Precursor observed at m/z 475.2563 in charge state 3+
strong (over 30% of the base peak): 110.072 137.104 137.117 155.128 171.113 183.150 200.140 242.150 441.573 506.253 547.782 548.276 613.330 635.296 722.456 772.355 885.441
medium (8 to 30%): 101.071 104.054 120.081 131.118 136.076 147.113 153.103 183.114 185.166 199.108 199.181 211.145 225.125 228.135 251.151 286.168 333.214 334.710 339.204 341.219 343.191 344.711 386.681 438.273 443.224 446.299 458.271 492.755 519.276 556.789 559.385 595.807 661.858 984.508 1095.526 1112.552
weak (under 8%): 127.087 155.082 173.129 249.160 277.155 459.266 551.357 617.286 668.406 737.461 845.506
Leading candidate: TPIQVLHEYGMK(+8.01)
Match confidence: 99%
Other candidates: -
Formula: C58[13C]6H102N14[15N]2O18S | Mass error: +3.5 ppm | Matched intensity: 74% | Cleavages seen: 11 of 11 | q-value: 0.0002 | Protein: Interferon-inducible double-stranded RNA-dependent protein kinase activator A (PRKRA, O75569) | Protein positions: 34-45 | Species: Homo sapiens | Order taken from the database: none
Assigned peaks: y1+ at 155.13, y2+ at 286.17, y3+ at 343.19, y4+ at 506.25, y5+ at 635.30, y6+ at 772.36, y6++ at 386.68, y7+ at 885.44, y7++ at 443.22, y8+ at 984.51, y8++ at 492.76, y9++ at 556.79, y10++ at 613.33, y11++ at 661.86, y11+++ at 441.57, b2+ at 199.11, y1-H2O+ at 137.12, y5-H2O+ at 617.29, y9-H2O++ at 547.78, y9-NH3++ at 548.28, a2+ at 171.11, internal PI-CO at 183.15, internal QV-CO at 200.14, internal PI at 211.15, internal QV at 228.14, internal IQ at 242.15, internal LH at 251.15, internal PIQ at 339.20, internal IQV at 341.22, internal PIQV at 438.27, internal PIQVL at 551.36, immonium Q at 101.07, immonium M at 104.05, immonium H at 110.07, immonium Y at 136.08

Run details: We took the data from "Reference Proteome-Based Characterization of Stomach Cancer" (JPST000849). Sample: Homo sapiens. Experimental condition: strain: SNU-16; material: cells; health: stomach cancer; fraction: fraction 6. Proteins were digested with trypsin. Acquired on Q Exactive with HCD.